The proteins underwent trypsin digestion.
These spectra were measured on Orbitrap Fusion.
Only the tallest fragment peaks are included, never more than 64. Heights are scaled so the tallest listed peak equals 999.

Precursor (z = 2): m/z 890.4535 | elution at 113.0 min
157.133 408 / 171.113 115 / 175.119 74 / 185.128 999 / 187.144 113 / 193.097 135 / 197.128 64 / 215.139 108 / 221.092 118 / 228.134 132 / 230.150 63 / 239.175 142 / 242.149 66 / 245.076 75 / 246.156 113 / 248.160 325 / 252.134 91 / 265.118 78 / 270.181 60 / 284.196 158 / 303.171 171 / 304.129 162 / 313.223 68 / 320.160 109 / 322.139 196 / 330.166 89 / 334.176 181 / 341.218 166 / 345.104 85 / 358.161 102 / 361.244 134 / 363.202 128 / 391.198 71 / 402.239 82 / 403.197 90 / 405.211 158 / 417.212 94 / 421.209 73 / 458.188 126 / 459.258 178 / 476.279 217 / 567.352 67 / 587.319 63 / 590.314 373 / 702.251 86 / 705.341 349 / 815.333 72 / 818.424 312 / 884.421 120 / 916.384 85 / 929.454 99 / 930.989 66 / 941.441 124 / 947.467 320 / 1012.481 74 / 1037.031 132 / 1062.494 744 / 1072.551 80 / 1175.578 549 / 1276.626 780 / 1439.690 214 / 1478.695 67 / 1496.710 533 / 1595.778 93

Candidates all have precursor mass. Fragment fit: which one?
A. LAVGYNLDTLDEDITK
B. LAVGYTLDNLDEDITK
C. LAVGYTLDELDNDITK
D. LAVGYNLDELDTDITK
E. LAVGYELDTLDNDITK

Best fit: C
Matched fragment ions of the b and y series: 12 for A, 13 for B, 15 for C, 10 for D and 13 for E.

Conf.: 99%
Peak identities: {"y2 +TK": 248.160, "y3 +I": 361.244, "y5 +ND": 590.314, "y6 +D": 705.341, "y7 +L": 818.424, "y8 +E": 947.467, "y9 +D": 1062.494, "y10 +L": 1175.578, "y11 +T": 1276.626, "y12 +Y": 1439.690, "y13 +G": 1496.710, "y14 +V": 1595.778, "b2 +LA": 185.128, "b3 +V": 284.196, "b4 +G": 341.218, "y2-H2O": 230.150, "y8-H2O": 929.454, "y13-H2O": 1478.695, "b6-H2O": 587.319, "a2": 157.133, "a4": 313.223, "int AV": 171.113, "int TL-CO": 187.144, "int GY-CO": 193.097, "int TL-H2O": 197.128, "int TL": 215.139, "int GY": 221.092, "int AVG": 228.134, "int DE": 245.076, "int YT": 265.118, "int GYT-H2O": 304.129, "int VGY": 320.160, "int GYT": 322.139, "int TLD": 330.166, "int DND": 345.104, "int LDE": 358.161, "int AVGY": 391.198, "int VGYT": 421.209, "int LDND": 458.188}